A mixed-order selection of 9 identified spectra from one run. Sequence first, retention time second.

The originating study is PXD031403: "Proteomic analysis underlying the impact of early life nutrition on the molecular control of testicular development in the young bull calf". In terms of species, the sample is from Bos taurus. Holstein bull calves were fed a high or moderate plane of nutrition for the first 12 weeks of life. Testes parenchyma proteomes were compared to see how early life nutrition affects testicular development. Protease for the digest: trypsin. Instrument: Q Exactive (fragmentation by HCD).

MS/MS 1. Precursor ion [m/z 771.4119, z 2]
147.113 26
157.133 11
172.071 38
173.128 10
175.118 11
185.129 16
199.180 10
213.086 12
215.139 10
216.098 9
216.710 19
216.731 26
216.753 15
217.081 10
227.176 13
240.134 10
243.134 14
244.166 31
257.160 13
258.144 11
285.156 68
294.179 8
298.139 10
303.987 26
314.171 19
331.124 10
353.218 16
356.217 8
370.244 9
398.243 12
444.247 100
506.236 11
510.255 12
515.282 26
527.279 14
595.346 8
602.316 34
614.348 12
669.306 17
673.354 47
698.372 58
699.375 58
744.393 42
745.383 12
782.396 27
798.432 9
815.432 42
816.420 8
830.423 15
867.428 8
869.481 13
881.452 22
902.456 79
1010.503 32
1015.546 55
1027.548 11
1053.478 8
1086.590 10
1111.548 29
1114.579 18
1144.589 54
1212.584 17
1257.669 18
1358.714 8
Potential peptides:
1. GNLLELSAAASAPAEK [almost certain]
Fragment matches:
m/z 147.113: y1
m/z 172.071: b2
m/z 199.180: int(LL-28)
m/z 215.139: int(LE-28)
m/z 227.176: int(LL)
m/z 240.134: int(APA)
m/z 243.134: int(LE)
m/z 257.160: a3
m/z 258.144: y2-18
m/z 285.156: b3
m/z 298.139: int(PAE)
m/z 356.217: int(LLE)
m/z 370.244: a4
m/z 398.243: b4
m/z 444.247: y4
m/z 510.255: b5-17
m/z 515.282: y5
m/z 527.279: b5
m/z 602.316: y6
m/z 673.354: y7
m/z 744.393: y8
m/z 798.432: b8
m/z 815.432: y9
m/z 869.481: b9
m/z 902.456: y10
m/z 1010.503: b11-17
m/z 1015.546: y11
m/z 1027.548: b11
m/z 1144.589: y12
m/z 1257.669: y13
Looks chimeric with: TDNTTEVIYEAMR/2 at m/z 771.86, with y1 175.118, b2 217.081, b3 331.124, y5 669.306, y7 881.452, y9 1111.548
Elution time: 70.3 minutes

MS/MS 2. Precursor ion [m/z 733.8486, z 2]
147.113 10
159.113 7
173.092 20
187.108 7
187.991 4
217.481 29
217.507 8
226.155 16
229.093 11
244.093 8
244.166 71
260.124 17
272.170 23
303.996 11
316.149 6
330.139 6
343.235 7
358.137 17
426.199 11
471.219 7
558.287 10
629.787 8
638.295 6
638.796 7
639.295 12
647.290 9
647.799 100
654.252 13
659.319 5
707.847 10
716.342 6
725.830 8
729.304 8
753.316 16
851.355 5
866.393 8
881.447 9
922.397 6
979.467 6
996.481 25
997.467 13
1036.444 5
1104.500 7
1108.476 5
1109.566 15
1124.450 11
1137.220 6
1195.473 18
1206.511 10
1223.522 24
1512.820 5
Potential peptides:
1. GGNELDTDNHAVPK [almost certain]
Fragment matches:
m/z 147.113: y1
m/z 226.155: y2-18
m/z 229.093: b3
m/z 244.166: y2
m/z 330.139: a4
m/z 343.235: y3
m/z 358.137: b4
m/z 471.219: b5
m/z 881.447: y8
m/z 996.481: y9
m/z 1109.566: y10
m/z 1124.450: b11
m/z 1206.511: b12-17
m/z 1223.522: b12
Elution time: 26.0 minutes

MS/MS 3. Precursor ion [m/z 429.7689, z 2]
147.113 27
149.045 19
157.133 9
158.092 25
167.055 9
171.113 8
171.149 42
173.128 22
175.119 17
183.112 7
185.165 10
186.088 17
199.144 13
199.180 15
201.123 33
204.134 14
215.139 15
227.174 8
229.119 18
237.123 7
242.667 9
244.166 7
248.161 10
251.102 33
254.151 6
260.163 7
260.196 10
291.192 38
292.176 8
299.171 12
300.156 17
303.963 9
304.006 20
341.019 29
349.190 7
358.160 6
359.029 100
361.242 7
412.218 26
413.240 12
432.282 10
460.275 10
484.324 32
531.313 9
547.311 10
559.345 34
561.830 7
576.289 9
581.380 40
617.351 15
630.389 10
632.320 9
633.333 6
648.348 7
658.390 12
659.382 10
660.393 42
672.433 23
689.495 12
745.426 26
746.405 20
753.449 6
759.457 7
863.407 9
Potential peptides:
1. VVLDAITK [almost certain]
Fragment matches:
m/z 147.113: y1
m/z 171.149: a2
m/z 199.144: b2
m/z 248.161: y2
m/z 361.242: y3
m/z 432.282: y4
m/z 547.311: y5
m/z 660.393: y6
m/z 759.457: y7
Looks chimeric with: NAIVEALK/2 at m/z 429.26, with b2 186.088, y2 260.196, b3 299.171, y4 460.275, y5 559.345, y6 672.433
Elution time: 48.4 minutes

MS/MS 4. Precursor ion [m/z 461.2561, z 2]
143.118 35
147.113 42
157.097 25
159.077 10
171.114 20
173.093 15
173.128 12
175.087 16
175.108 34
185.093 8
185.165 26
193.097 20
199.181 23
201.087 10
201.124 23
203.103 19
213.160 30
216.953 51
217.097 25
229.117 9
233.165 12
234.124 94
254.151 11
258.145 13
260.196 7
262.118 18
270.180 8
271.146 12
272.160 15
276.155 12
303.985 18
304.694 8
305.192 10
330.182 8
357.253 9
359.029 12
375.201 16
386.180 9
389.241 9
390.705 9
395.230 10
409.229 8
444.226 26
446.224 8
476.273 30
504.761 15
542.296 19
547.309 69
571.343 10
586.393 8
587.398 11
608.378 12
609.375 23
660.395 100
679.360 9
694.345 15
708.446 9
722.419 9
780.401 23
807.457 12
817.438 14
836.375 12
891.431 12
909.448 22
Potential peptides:
1. NFLASIEK [almost certain]
Fragment matches:
m/z 147.113: y1
m/z 234.124: a2
m/z 254.151: int(LAS-18)
m/z 258.145: y2-18
m/z 262.118: b2
m/z 272.160: int(LAS)
m/z 276.155: y2
m/z 375.201: b3
m/z 389.241: y3
m/z 395.230: y7-18^2
m/z 476.273: y4
m/z 547.309: y5
m/z 660.395: y6
m/z 807.457: y7
Looks chimeric with: TTGIVETHFTFK/3 at m/z 460.91, with b2 203.103, y4 542.296, y5 679.360, y6 780.401, y7 909.448
Elution time: 63.0 minutes

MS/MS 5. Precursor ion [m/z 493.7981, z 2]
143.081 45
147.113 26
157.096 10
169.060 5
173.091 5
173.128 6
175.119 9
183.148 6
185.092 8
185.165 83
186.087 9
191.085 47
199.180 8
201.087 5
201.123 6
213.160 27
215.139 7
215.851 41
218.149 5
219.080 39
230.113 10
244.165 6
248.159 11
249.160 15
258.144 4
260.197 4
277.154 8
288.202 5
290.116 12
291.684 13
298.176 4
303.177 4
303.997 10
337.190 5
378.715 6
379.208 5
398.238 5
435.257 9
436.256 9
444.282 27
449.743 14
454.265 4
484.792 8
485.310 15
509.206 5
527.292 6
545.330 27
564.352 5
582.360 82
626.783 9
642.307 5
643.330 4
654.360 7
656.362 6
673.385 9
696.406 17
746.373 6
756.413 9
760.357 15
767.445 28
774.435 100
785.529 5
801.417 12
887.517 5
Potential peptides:
1. VITQTPVTK [almost certain]
Fragment matches:
m/z 147.113: y1
m/z 185.165: a2
m/z 213.160: b2
m/z 248.159: y2
m/z 298.176: int(TPV)
m/z 378.715: y7-18^2
m/z 379.208: y7-17^2
m/z 435.257: y8-18^2
m/z 444.282: y4
m/z 484.792: precursor-18^2
m/z 545.330: y5
m/z 656.362: y6-17
m/z 673.385: y6
m/z 774.435: y7
m/z 887.517: y8
Looks chimeric with: SMANPPAAVK/2 at m/z 493.26, with b2 219.080, b3 290.116, y5 485.310, y6 582.360, y7 696.406, y8 767.445
Elution time: 27.8 minutes

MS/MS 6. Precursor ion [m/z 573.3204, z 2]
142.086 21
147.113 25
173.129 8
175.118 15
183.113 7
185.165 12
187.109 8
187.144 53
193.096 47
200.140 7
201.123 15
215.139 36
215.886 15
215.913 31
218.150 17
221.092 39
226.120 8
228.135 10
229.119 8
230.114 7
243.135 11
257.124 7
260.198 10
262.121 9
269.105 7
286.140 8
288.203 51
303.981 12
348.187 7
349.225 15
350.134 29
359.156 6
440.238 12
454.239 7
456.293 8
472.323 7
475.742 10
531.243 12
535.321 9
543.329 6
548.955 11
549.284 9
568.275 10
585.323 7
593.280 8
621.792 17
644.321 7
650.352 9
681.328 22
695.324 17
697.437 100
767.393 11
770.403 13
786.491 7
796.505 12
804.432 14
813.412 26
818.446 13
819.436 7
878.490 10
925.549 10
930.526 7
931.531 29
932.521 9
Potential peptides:
1. GYEVPQIALR [almost certain]
Fragment matches:
m/z 175.118: y1
m/z 193.096: a2
m/z 221.092: b2
m/z 288.203: y2
m/z 349.225: y6^2
m/z 350.134: b3
m/z 472.323: y4
m/z 697.437: y6
m/z 796.505: y7
m/z 925.549: y8
Elution time: 69.3 minutes

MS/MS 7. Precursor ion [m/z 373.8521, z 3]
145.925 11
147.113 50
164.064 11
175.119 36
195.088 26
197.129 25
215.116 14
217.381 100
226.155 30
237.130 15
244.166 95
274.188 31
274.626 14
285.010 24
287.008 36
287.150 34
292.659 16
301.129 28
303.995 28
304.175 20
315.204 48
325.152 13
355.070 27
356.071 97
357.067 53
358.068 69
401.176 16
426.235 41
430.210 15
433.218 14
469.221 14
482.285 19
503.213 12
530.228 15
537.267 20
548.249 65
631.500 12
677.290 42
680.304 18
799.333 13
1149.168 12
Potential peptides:
1. FREDEQAPK [almost certain]
Fragment matches:
m/z 147.113: y1
m/z 226.155: y2-18
m/z 244.166: y2
m/z 274.626: b4^2
m/z 287.150: b2-17
m/z 304.175: b2
m/z 315.204: y3
m/z 401.176: int(RED)
m/z 426.235: y4-17
m/z 433.218: b3
m/z 530.228: b4-18
m/z 548.249: b4
m/z 677.290: b5
m/z 799.333: y7-17
Elution time: 18.1 minutes

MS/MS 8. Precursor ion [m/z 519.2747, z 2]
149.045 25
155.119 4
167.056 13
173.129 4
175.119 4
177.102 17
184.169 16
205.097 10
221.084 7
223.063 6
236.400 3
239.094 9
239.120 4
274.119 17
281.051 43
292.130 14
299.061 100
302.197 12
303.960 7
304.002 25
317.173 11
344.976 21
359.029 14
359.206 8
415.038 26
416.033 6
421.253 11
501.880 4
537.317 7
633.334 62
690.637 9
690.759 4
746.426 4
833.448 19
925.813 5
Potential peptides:
1. GFSIPDVFR [almost certain]
Fragment matches:
m/z 175.119: y1
m/z 177.102: a2
m/z 205.097: b2
m/z 274.119: b3-18
m/z 292.130: b3
m/z 317.173: y5^2
m/z 421.253: y3
m/z 633.334: y5
m/z 746.426: y6
m/z 833.448: y7
Elution time: 94.2 minutes

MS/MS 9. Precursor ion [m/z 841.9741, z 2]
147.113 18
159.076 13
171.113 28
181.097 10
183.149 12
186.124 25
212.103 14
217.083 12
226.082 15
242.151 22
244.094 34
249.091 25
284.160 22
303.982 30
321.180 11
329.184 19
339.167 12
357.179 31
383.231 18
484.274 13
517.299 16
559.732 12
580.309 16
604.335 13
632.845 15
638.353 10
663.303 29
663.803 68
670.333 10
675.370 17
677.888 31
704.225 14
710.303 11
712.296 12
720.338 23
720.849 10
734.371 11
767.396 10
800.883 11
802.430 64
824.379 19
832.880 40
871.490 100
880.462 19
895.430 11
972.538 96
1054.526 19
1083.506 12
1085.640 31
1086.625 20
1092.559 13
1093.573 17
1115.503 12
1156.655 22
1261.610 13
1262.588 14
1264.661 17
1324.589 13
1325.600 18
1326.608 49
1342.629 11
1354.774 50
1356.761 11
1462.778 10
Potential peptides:
1. GLASPTAITPVASPVSSK [almost certain]
Fragment matches:
m/z 147.113: y1
m/z 171.113: b2
m/z 242.151: b3
m/z 284.160: int(SPV)
m/z 321.180: y3
m/z 329.184: b4
m/z 357.179: int(ASPT)
m/z 383.231: int(PTAI)
m/z 517.299: y5
m/z 580.309: b7-18
m/z 604.335: y6
m/z 675.370: y7
m/z 677.888: y14^2
m/z 871.490: y9
m/z 972.538: y10
m/z 1085.640: y11
m/z 1156.655: y12
m/z 1354.774: y14
Elution time: 64.2 minutes